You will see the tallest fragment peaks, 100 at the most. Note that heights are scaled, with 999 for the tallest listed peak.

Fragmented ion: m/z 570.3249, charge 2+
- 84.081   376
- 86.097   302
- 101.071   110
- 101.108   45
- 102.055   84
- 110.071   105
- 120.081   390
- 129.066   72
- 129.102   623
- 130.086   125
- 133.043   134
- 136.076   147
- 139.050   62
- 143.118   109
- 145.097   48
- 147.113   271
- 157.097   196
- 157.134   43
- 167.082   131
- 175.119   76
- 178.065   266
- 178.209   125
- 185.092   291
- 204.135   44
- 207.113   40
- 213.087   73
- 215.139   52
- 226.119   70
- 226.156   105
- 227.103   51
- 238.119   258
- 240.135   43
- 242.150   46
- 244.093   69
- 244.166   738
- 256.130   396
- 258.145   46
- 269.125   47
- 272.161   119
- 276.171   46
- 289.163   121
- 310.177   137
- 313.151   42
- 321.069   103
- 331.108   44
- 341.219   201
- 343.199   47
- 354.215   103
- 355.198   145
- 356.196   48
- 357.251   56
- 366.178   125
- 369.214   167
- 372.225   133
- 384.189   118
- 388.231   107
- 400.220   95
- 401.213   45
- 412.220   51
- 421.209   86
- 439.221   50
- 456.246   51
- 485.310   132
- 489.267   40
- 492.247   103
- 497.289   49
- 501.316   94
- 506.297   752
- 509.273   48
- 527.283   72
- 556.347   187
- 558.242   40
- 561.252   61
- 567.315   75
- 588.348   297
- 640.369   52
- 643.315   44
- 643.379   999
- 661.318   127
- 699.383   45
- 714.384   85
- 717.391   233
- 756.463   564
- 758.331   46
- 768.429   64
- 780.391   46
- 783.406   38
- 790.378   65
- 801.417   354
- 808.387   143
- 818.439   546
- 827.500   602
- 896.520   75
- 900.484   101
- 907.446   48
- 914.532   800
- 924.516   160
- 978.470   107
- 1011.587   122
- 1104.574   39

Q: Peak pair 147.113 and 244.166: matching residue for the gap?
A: The gap amounts to 97.053; the matching residue is proline (P) at residue mass 97.053.

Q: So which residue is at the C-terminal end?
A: It is lysine (K).

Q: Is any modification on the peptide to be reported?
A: Yes - acetylation on the N-terminus and deamidation on N5.

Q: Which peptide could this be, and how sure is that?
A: [+42.0106]-NNIRN[+0.9840]IKPK
Confidence: good

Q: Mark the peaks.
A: 244.166 is y2, 129.102 is y1-H2O, 756.463 is y6, 84.081 is Imm-K-NH3, 86.097 is Imm-L/I, 147.113 is y1, 130.086 is y1-NH3, 366.178 is b3-H2O, 384.189 is b3, 226.156 is y2-H2O, 896.520 is b7, 129.066 is a1, 768.429 is b6, 497.289 is b8++, 356.196 is a3, 101.108 is Imm-K